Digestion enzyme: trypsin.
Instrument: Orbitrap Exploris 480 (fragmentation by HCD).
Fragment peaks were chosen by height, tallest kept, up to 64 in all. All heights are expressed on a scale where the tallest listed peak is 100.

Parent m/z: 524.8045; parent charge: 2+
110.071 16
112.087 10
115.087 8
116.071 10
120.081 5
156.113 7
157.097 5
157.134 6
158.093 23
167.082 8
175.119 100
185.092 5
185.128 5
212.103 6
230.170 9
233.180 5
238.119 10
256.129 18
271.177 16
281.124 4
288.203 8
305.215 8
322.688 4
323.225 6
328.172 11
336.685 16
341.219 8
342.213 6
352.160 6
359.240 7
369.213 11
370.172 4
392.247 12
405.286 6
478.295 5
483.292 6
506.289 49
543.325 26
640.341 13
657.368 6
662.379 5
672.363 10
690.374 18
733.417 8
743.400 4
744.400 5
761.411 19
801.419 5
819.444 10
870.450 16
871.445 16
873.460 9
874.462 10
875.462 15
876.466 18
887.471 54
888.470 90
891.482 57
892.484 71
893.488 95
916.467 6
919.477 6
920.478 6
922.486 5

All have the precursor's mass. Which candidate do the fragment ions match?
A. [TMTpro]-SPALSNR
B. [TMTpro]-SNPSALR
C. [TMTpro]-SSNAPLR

Candidate B: [TMTpro]-SNPSALR. Ion types: b and y; matched: 3 for A, 9 for B and 5 for C.

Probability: 98%
Peak annotations: 112.09 (imm R-NH3), 158.09 (y_1-NH3), 175.12 (y_1), 238.12 (int(PSA-H2O)), 256.13 (int(PSA)), 271.18 (y_2-NH3), 288.20 (y_2), 305.22 (cleaved tag), 342.21 (y_3-NH3), 359.24 (y_3), 369.21 (int(PSAL)), 370.17 (int(NPSA)), 392.25 (b_1), 478.30 (a_2), 506.29 (b_2), 543.33 (y_5), 640.34 (y_6-NH3), 657.37 (y_6), 662.38 (a_4), 672.36 (b_4-H2O), 690.37 (b_4), 733.42 (a_5), 743.40 (b_5-H2O), 761.41 (b_5)